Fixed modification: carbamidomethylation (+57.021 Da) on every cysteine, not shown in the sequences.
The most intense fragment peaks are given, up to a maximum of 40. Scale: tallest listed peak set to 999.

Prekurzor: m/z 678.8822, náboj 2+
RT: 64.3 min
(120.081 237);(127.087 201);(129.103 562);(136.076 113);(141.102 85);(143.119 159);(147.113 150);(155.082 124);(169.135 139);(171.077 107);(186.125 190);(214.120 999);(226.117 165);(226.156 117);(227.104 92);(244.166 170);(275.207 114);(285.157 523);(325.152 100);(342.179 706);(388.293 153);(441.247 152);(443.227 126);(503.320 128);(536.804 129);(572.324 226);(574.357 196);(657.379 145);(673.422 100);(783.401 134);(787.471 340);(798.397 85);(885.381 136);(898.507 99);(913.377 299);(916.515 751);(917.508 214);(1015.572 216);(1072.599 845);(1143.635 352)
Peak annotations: 147.113 (y1 +K), 275.207 (y2 +K), 388.293 (y3 +L), 503.320 (y4 +D), 574.357 (y5 +A), 673.422 (y6 +V), 787.471 (y7 +N), 916.515 (y8 +E), 1015.572 (y9 +V), 1072.599 (y10 +G), 536.804 (y10++), 1143.635 (y11 +A), 572.324 (y11++), 214.120 (b2 +[Carbamyl]-GL), 285.157 (b3 +A), 342.179 (b4 +G), 441.247 (b5 +V), 783.401 (b8 +ENV), 129.103 (y1-H2O), 898.507 (y8-H2O), 186.125 (a2)
Call: [Carbamyl]-GLAGVENVADLKK (90%)
Modifications: carbamylation on the N-terminus | Calculated monoisotopic mass: 1355.7409 Da | Cleavages seen: 11 of 12 | Protein match: Alpha-1,4 glucan phosphorylase (PYGM, A0A6J0UG01) | Measured neutral mass: 1355.750 Da | Order not shown by the fragments: G1-L2

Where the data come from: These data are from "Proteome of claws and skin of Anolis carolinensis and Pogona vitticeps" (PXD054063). Species listed for the study: Anolis carolinensis and Pogona vitticeps. The study tests whether genes linked to claws (hair keratin homologs and epidermal differentiation complex genes EDYM1 and EDCCs) are expressed as proteins in lizard claws. Claws or claw-bearing toes and skin of the green anole and bearded dragon were compared by shotgun proteomics. Experimental condition: material: back skin. Protein digestion was performed with trypsin. MS2 spectra: HCD, acquired on Orbitrap Exploris 480.